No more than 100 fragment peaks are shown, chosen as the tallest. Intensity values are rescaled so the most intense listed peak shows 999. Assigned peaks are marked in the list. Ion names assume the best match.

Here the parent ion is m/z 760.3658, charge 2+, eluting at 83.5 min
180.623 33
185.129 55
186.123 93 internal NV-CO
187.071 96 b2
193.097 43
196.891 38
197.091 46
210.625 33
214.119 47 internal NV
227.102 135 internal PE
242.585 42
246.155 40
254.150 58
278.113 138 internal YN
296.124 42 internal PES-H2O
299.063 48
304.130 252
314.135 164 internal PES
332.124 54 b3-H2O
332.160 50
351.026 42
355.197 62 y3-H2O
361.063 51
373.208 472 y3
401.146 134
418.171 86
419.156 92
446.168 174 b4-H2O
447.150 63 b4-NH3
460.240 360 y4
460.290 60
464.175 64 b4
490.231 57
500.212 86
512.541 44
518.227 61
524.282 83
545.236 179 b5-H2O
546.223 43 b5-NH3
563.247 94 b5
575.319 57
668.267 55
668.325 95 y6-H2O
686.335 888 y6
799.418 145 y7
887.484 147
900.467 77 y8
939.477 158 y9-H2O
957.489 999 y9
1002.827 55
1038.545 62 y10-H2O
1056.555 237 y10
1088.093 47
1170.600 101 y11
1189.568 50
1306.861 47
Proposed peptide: EGYNVGTLPESPEK [secure, 99%]
PTMs: none
Molecular formula: C66H102N16O25
Mass error: -2.1 ppm
Matched intensity: 72%
Bond coverage: 9 of 13
Measured neutral mass: 1518.717 Da
Residues the ladder does not order: E1-G2, P9-E10, P12-K14

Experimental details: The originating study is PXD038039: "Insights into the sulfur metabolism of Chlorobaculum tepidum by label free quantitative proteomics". Taxon: Chlorobaculum tepidum TLS. Conditions of this sample: material: whole cell lysate; time: 40 hours post incubation. Proteins were digested with trypsin. MS2 fragmentation method: HCD.